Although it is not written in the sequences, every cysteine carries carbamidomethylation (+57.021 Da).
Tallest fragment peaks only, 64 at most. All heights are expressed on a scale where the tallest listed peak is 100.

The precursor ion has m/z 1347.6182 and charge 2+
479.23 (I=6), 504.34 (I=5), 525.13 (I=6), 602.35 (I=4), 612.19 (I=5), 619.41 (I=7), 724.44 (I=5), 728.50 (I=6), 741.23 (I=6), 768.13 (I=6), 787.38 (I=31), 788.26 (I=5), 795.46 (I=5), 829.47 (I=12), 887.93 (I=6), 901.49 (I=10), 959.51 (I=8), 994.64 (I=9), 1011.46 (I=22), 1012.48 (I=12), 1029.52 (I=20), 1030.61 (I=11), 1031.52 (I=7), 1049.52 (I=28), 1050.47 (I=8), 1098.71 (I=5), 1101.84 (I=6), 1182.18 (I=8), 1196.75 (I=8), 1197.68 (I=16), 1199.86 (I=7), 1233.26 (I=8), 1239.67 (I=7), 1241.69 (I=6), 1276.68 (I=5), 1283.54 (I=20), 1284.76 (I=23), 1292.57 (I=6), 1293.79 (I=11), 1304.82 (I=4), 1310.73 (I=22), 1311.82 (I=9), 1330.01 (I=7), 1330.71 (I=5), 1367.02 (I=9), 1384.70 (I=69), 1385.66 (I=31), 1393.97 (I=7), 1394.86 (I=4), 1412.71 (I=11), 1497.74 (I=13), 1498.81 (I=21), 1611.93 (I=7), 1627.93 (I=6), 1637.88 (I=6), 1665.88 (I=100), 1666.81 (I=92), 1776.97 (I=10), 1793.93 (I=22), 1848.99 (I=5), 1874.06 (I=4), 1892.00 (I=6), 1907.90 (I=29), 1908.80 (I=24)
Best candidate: TDDGGDLINQPAITSFGYTESFMSK
ID confidence: 0.99
Other contenders: none close
Mods: none | Molecular formula: C117H176N28O43S | Monoisotopic mass: 2693.2167 Da | Error: +1.9 ppm | Matched intensity: 76%
Assignments: 728.50 -> y6 | 829.47 -> y7 | 1049.52 -> y9 | 1196.75 -> y10 | 1283.54 -> y11 | 1384.70 -> y12 | 1497.74 -> y13 | 1665.88 -> y15 | 1793.93 -> y16 | 1907.90 -> y17 | 1182.18 -> y22++ | 1239.67 -> y23++ | 787.38 -> b8 | 901.49 -> b9 | 1029.52 -> b10 | 1197.68 -> b12 | 1310.73 -> b13 | 1498.81 -> b15 | 1776.97 -> y16-NH3 | 1011.46 -> b10-H2O | 1292.57 -> b13-H2O | 1293.79 -> b13-NH3 | 1627.93 -> b16-H2O | 1848.99 -> b18-NH3 | 1098.71 -> a11 | 788.26 -> b8 13C | 1030.61 -> b10 13C | 1050.47 -> y9 13C | 1311.82 -> b13 13C | 1385.66 -> y12 13C | 1666.81 -> y15 13C | 1908.80 -> y17 13C

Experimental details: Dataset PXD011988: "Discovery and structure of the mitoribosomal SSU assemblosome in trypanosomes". Origin (species): Trypanosoma brucei brucei TREU927. Conditions of this sample: strain: TREU927; material: affinity-purified mitoribosomal small subunit assembly intermediate. Protease used: trypsin. Source instrument: LTQ Orbitrap Elite. Fragment m/z values are accurate only to about 0.5.